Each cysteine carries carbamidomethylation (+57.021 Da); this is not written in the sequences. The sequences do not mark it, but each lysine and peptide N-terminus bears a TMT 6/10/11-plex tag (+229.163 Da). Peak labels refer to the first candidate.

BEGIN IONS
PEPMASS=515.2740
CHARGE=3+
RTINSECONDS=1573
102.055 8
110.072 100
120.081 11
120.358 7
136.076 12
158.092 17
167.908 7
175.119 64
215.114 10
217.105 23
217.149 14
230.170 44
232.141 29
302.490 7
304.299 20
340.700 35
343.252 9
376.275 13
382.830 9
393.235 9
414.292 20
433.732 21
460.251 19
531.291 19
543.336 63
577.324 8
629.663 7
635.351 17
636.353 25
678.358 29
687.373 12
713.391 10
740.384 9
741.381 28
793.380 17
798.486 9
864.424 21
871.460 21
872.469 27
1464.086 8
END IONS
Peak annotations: 102.055 [E immonium] | 110.072 [H immonium] | 120.081 [F immonium] | 158.092 [y1-NH3] | 175.119 [y1] | 230.170 [tag ion] | 340.700 [b4++] | 414.292 [b2] | 433.732 [b6++] | 460.251 [y4] | 531.291 [y5] | 543.336 [b3] | 678.358 [y6] | 793.380 [y7] | 864.424 [y8]
Top hit: AIEHADFAGVER, probability 0.99
Chemical formula: C65[13C]4H107N18[15N]O21 | Mass error: +0.5 ppm | Share of listed intensity explained: 58% | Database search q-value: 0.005 | Protein match: T-complex protein 1 subunit beta (Cct2, Q5XIM9) | Termini: one end was not made by the enzyme | Stretches of unproven order: A1-I2, G9-E11

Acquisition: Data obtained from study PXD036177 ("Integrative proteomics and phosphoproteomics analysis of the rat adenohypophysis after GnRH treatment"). The specimen is from Rattus norvegicus. Sample conditions: material: adenohypophysis; multiplexed conditions: negative control and GnRH (gonadorelin) treated. Protein digestion was performed with trypsin. Fragment spectra were generated by HCD and measured on Q Exactive HF.